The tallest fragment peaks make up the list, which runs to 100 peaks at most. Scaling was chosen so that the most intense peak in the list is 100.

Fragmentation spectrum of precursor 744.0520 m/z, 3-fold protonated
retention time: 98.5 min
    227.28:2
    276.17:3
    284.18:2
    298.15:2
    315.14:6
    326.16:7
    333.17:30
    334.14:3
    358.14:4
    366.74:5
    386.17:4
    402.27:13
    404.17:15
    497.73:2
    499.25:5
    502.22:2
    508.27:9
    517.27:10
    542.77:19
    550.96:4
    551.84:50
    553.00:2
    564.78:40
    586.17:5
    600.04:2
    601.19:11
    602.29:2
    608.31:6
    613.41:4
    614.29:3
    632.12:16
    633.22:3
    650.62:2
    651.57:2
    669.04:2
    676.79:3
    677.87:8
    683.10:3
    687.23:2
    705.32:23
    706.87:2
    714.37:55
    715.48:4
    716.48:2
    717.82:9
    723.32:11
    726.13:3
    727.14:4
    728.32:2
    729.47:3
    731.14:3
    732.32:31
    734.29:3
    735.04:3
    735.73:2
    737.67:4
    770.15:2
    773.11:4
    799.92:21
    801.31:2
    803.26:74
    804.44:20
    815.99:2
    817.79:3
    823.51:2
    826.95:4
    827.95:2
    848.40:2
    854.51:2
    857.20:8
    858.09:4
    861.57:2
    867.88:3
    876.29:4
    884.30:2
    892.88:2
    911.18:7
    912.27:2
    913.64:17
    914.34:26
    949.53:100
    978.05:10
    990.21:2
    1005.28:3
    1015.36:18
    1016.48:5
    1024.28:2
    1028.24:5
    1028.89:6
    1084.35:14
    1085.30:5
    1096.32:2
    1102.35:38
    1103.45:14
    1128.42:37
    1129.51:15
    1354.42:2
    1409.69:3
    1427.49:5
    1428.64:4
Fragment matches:
- y2, 276.17
- y3, 333.17
- y4, 404.17
- y5, 517.27
- y6, 632.12
- y8, 876.29
- y9, 1005.28
- y10, 1102.35
- y10++, 551.84
- y11++, 608.31
- y13, 1427.49
- y13++, 714.37
- b3, 502.22
- b4, 601.19
- b5, 732.32
- b6, 803.26
- b6++, 402.27
- b8, 1015.36
- b8++, 508.27
- b9, 1128.42
- b9++, 564.78
- b11++, 677.87
- b13++, 799.92
- b14++, 857.20
- b15++, 914.34
- b16++, 949.53
- b17++, 978.05
- y10-H2O, 1084.35
- y10-H2O++, 542.77
- y13-H2O++, 705.32
- b4 isotope, 602.29
- y6 isotope, 633.22
- b6 isotope, 804.44
- b8 isotope, 1016.48
- y10-H2O isotope, 1085.30
- y10 isotope, 1103.45
- b9 isotope, 1129.51
- y13 isotope, 1428.64
Sequence: (tmt)-NGTVMAPDLPEMLDLAGTR
How sure: firm
Mass error: +0.2 ppm
Backbone bonds with an ion: 13 of 18
Organism: Mus musculus
Observed mass: 2229.134 Da
Residues whose order the peaks leave open: N1-T3, P7-D8, M12-L13, T18-R19

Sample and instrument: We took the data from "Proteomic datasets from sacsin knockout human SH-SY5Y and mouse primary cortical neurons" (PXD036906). organism=Mus musculus. The protease used was trypsin. Peptide fragmentation: CID. Fragment m/z values are accurate only to about 0.5.